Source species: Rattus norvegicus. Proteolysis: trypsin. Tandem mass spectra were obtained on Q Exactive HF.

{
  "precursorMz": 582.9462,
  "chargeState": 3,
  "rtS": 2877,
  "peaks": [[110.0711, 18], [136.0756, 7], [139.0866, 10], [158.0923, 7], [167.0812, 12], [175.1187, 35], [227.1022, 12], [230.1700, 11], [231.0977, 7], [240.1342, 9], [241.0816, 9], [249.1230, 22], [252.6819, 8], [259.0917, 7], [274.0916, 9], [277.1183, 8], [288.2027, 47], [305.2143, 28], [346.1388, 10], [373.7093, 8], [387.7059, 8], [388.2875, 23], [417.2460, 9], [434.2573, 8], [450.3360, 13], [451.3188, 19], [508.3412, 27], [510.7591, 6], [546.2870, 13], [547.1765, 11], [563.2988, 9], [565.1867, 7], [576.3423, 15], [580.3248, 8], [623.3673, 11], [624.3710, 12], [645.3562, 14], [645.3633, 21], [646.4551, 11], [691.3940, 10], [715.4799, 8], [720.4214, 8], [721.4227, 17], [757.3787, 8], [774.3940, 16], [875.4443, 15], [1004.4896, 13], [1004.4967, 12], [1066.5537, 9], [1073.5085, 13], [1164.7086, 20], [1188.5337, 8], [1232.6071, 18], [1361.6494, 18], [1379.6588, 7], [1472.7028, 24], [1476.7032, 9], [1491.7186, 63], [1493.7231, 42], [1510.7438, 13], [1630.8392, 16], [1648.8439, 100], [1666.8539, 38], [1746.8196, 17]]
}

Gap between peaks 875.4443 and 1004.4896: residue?
The spacing of 129.0453 matches glutamate (E), whose residue mass is 129.0426.

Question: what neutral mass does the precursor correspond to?
Subtract 1.00728 from the m/z and multiply the result by 3: 1745.817 Da.

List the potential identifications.
  (+304.21)-RDS(+79.97)ETEVEELR (0.98)

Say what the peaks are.
* 158.09 = y1-17
* 175.12 = y1
* 288.20 = y2
* 305.21 = tag ion
* 387.71 = y6^2
* 417.25 = y3
* 546.29 = y4
* 576.34 = b2
* 645.36 = y5
* 645.36 = b3-98
* 757.38 = y6-17
* 774.39 = y6
* 875.44 = y7
* 1004.49 = y8
* 1004.50 = b6-98
* 1073.51 = y9-98
* 1188.53 = y10-98
* 1232.61 = b8-98
* 1361.65 = b9-98
* 1746.82 = parent

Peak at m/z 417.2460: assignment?
The peak at m/z 417.2460 comes from y3, that is, the last 3 residues (ELR), charge 1+.

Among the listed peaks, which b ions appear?
b2.

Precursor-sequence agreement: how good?
Error +0.6 ppm vs. calculated m/z 582.9459.

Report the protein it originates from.
Oxidation resistance protein 1 (Oxr1, Q4V8B0), residues 486 to 496.